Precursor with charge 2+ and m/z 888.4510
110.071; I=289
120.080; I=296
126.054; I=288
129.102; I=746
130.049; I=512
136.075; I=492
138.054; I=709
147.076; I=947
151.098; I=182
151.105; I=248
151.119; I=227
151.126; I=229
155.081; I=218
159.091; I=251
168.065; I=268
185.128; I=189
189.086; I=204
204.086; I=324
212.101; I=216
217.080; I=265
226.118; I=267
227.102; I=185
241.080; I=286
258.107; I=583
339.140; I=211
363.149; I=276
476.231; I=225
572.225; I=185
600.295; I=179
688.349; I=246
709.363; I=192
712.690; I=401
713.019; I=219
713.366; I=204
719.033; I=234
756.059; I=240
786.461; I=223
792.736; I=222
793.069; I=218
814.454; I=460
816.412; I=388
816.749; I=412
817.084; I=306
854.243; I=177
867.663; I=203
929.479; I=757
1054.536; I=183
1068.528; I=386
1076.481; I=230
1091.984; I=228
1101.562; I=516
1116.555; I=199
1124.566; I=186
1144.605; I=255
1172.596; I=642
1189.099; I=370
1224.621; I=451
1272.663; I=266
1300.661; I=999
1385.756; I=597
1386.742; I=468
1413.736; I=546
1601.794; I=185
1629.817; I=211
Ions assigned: 147.076 y1, 363.149 y3, 476.231 y4, 814.454 b7, 929.479 b8, 1101.562 b10, 1172.596 b11, 1300.661 b12, 1413.736 b13, 1629.817 b15, 130.049 y1-NH3, 258.107 y2-H2O, 786.461 a7, 1144.605 a11, 1272.663 a12, 1385.756 a13, 159.091 Imm-W
Leading candidate: LRSWTAVDTAAQISEQ [fairly high]
Elemental formula: C76H122N22O27
Calculated monoisotopic mass: 1774.8850 Da
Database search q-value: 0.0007
Precursor neutral mass: 1774.887 Da
Stretches of unproven order: L1-V7, T9-A10, S14-E15

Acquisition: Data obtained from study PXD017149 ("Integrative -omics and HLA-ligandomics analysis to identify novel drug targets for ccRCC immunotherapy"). This one is from Homo sapiens. Sample details: material: tumor tissue; clinical group: clear cell renal cell carcinoma; extract: HLA class II peptides (Tü39 and L243 immunoprecipitation). These are peptides measured without any protease digest. How were the spectra acquired? On LTQ Orbitrap, using HCD.